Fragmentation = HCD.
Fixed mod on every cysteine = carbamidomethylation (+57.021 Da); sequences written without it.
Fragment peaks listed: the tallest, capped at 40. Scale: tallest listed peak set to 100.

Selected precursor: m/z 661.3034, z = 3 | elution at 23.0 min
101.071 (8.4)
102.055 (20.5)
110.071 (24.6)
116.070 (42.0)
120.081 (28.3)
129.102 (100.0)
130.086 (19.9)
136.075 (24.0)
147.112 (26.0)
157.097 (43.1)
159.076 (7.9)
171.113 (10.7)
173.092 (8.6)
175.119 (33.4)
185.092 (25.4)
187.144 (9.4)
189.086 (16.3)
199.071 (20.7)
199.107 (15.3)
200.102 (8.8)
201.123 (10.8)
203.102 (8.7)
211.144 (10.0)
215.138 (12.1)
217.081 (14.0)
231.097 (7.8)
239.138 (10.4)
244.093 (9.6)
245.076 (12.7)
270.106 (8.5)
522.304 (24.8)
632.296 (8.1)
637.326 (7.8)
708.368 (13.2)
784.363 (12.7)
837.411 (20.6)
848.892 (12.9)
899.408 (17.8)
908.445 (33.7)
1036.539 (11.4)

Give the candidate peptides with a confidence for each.
SPTEDEESAKAEADAYIR
Conf.: confident, 99%

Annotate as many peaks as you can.
102.055 → imm. E
136.075 → imm. Y
157.097 → a2
175.119 → y1
185.092 → b2
522.304 → y4
632.296 → y17 3+
637.326 → y5
708.368 → y6
784.363 → y14 2+
837.411 → y7
848.892 → y15 2+
899.408 → y16 2+
908.445 → y8
1036.539 → y9